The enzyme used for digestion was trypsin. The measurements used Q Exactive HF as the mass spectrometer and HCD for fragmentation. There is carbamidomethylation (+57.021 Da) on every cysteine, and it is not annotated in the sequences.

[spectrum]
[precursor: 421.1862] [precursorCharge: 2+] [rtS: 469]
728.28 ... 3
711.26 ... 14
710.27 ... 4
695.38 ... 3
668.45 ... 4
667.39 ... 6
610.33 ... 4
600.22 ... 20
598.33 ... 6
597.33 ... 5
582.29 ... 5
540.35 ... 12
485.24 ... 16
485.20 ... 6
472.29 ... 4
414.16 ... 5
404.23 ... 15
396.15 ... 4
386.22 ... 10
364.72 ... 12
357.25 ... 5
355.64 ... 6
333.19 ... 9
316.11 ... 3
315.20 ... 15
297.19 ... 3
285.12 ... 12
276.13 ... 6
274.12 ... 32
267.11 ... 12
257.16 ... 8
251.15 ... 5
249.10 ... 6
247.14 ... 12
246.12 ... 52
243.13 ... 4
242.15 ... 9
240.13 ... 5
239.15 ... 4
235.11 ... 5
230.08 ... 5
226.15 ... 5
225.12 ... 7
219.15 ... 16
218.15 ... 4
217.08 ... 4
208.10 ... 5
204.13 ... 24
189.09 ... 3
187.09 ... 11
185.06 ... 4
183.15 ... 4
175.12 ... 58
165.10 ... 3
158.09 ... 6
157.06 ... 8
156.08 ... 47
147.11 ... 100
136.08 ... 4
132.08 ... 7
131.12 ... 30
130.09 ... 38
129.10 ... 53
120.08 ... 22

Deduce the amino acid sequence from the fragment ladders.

Precursor m/z 421.1862 at 2+ works out to 840.358 Da neutral mass.

Beginning at water plus a proton (19.018), read the y ions from the C-terminus:
y1 156.08: +137.06 = H
y2 285.12: +129.04 = E
y3 414.16: +129.04 = E
y4 485.20: +71.04 = A
y5 600.22: +115.02 = D
y6 728.28: +128.06 = Q
From the last y ion to the whole peptide (MH+): 113.09 = L/I

The match is the peptide LQDAEEH. Its calculated mass is 840.361 Da. Note that the steps do not separate L from I.

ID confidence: firm, 99%
Identified fragments: {"y1": 156.08, "y2": 285.12, "y3": 414.16, "y4": 485.20, "y5": 600.22, "y6": 728.28, "b2": 242.15, "y2-H2O": 267.11, "y3-H2O": 396.15, "y6-H2O": 710.27, "y6-NH3": 711.26, "y6-H2O++": 355.64, "b2-NH3": 225.12}